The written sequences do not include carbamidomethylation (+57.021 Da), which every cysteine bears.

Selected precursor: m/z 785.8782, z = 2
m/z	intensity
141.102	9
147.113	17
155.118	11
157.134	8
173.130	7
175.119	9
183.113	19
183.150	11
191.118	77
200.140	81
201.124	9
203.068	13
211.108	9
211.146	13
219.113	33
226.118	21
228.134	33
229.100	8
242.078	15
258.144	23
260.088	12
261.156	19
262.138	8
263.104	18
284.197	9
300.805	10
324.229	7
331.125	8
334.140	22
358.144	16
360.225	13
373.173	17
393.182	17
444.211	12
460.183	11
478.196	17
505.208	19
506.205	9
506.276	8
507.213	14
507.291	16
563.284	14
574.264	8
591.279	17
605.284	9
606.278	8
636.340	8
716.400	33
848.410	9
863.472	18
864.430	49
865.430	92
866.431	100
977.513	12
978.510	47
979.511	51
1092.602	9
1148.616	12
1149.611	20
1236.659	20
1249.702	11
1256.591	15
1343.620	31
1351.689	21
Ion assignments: 147.11 y1 +K; 262.14 y2 +D; 393.18 y3 +M; 716.40 y6 +PIL; 863.47 y7 +F; 1256.59 y10 +DYD; 1343.62 y11 +S; 228.13 b2 +NL; 211.11 b2-NH3; 200.14 a2; 324.23 int(PIL)
Leading candidate: NLSDYDFPILMDK
Confidence in the match: 0.99
Modifications: none
Theoretical neutral mass: 1569.7385 Da
Error: +2.1 ppm
Share of listed intensity explained: 20%
Cleavages seen: 7 of 12
Organism: Rattus norvegicus
Observed mass: 1569.742 Da
Probable co-eluting peptide: AFDSGIIPMEFVNK [z=2] - 219.11 b2; 261.16 y2; 334.14 b3; 360.23 y3; 478.20 b5; 507.29 y4; 591.28 b6; 636.34 y5; 864.43 y7; 977.51 y8

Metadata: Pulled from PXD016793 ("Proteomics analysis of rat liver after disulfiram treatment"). Species of origin: Rattus norvegicus. Sample conditions: strain: Sprague-Dawley; material: liver; treatment: none (standard diet alone); dose: 0 mg/kg body weight; medium: standard diet; time: 12 weeks. The digestion used trypsin. Measured on Q Exactive (HCD).